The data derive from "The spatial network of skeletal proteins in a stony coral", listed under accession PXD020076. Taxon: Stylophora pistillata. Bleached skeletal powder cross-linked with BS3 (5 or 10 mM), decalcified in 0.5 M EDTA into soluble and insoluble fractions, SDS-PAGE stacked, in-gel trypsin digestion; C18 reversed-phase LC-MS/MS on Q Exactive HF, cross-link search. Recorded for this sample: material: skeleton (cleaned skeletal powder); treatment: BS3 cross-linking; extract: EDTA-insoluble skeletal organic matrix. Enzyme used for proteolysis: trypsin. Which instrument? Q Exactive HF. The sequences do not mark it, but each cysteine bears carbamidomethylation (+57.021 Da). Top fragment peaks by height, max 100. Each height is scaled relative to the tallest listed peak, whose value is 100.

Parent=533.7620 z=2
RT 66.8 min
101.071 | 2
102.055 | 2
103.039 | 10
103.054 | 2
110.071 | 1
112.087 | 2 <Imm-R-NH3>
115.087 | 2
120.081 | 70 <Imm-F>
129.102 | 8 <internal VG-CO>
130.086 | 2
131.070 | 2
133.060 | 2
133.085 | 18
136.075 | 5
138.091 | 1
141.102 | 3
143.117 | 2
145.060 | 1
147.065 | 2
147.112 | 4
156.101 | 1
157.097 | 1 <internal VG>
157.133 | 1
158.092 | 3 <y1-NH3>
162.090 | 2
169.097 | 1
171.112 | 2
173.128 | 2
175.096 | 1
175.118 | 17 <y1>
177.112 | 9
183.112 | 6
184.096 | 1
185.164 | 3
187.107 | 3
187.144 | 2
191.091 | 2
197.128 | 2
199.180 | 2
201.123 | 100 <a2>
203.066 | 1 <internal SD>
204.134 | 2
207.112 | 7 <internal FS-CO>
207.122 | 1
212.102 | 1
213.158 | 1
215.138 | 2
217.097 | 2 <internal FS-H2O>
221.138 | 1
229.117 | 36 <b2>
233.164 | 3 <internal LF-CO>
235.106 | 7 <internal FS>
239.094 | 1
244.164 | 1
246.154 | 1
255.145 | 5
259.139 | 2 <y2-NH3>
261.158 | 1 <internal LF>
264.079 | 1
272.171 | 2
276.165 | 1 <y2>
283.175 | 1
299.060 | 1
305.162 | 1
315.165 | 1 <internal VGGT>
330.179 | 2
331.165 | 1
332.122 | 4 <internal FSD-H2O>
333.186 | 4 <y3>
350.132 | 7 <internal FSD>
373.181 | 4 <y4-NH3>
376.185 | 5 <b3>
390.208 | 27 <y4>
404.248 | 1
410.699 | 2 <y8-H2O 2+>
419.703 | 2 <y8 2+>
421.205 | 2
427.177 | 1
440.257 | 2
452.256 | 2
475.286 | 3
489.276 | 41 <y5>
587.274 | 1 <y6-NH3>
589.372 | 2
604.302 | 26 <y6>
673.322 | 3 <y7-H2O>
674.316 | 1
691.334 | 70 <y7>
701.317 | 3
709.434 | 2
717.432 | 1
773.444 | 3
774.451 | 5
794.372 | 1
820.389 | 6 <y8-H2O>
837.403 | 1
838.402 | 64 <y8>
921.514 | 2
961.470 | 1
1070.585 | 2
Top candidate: DLFSDVGGTR, 0.99
Precursor error: +0.3 ppm
Backbone bonds with an ion: 8 of 9
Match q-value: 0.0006
Protein: Collagen alpha-4(VI) chain (Col6a4, A0A2B4RH85)
Position in protein: 1218-1227
Species: Stylophora pistillata